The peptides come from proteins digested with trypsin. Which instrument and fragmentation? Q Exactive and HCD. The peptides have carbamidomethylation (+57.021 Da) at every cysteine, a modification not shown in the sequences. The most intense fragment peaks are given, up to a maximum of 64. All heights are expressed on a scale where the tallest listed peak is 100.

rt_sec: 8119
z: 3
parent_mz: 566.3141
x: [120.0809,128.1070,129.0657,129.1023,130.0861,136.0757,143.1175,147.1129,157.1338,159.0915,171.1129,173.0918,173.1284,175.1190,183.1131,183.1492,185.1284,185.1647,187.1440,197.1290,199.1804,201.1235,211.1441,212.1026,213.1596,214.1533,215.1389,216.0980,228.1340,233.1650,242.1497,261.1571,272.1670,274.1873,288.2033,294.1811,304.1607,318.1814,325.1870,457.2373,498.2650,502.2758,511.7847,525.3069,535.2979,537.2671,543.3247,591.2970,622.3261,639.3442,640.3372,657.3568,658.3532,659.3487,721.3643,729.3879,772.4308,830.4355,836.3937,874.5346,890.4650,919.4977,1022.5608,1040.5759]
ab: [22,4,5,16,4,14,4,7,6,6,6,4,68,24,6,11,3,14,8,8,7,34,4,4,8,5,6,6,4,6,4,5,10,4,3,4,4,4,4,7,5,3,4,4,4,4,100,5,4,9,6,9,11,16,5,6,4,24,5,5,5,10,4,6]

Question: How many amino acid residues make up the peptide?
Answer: Its length is 17 residues.

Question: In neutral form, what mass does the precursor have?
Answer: The expression (m/z − 1.00728) × 3 evaluates to 1695.920 Da.

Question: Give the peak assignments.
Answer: 129.0657 (int. GA), 143.1175 (int. IG-CO), 171.1129 (int. IG), 173.0918 (int. AT), 173.1284 (a2), 175.1190 (y1), 183.1131 (b2-H2O), 183.1492 (int. PL-CO), 185.1647 (int. VI-CO), 187.1440 (int. LT-CO), 197.1290 (int. LT-H2O), 201.1235 (b2), 211.1441 (int. PL), 212.1026 (int. NP), 213.1596 (int. VI), 215.1389 (int. LT), 216.0980 (int. TN), 242.1497 (int. IGA), 272.1670 (y5++), 288.2033 (y2), 325.1870 (int. NPL), 511.7847 (y10-H2O++), 525.3069 (b6-H2O), 543.3247 (y5), 639.3442 (b7-H2O), 657.3568 (b7), 658.3532 (y6), 729.3879 (y7), 830.4355 (y8), 1022.5608 (b11-NH3), 1040.5759 (y10)

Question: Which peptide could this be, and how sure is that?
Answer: TVIGATNPLTADPGTIR [99%]

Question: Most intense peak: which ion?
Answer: The ion y5 accounts for m/z 543.3247: the last 5 residues (PGTIR), charge 1+.

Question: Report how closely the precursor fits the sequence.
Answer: theoretical_mz=566.3125; error=+2.9 ppm.

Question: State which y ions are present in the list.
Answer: y1, y2, y5, y6, y7, y8 and y10.